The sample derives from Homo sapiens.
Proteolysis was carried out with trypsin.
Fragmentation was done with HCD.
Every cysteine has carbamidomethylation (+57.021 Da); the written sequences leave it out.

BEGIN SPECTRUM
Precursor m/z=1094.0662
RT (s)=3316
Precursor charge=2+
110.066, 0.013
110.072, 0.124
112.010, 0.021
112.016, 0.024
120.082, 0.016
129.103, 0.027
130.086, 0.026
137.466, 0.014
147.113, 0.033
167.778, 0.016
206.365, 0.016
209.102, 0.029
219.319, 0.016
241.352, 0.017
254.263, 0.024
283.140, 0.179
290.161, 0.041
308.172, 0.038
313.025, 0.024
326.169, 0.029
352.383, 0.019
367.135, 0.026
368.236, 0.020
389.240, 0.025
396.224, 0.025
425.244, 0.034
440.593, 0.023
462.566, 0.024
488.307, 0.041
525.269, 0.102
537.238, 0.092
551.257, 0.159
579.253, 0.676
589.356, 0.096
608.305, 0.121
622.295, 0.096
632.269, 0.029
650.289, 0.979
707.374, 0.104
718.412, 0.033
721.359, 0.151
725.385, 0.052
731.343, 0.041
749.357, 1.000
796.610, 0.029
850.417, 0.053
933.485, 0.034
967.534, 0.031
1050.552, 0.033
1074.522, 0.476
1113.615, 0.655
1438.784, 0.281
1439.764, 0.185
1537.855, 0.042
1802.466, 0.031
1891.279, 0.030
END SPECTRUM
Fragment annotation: {"147.113": "y1 +K", "389.240": "y3 +LE", "488.307": "y4 +V", "589.356": "y5 +T", "1113.615": "y10", "1438.784": "y13 +PLD", "1537.855": "y14 +V", "579.253": "b6", "650.289": "b7 +A", "749.357": "b8 +V", "1074.522": "b11 +PLD", "850.417": "b17++", "129.103": "y1-H2O", "130.086": "y1-NH3", "731.343": "b8-H2O", "551.257": "a6", "622.295": "a7", "721.359": "a8", "209.102": "int HA", "283.140": "int PGQ", "308.172": "int HAV", "326.169": "int PLD", "367.135": "int GGDH", "396.224": "int PGQL", "525.269": "int PGQLE", "608.305": "int PLDPGQ", "110.072": "immonium H"}
Best match: [+42.0106]-AVGGDHAVPLDPGQLETVLEK
ID confidence: 90%
Other possibilities: -
Mods: acetylation on the N-terminus
Elemental formula: C96H155N25O33
Theoretical neutral mass: 2186.1219 Da
Precursor error: -1.9 ppm
Matched intensity: 84%
Bonds covered: 8 of 20
From protein: Sorting nexin-11 (SNX11, Q9Y5W9)
Position in protein: 250-270
Organism: Homo sapiens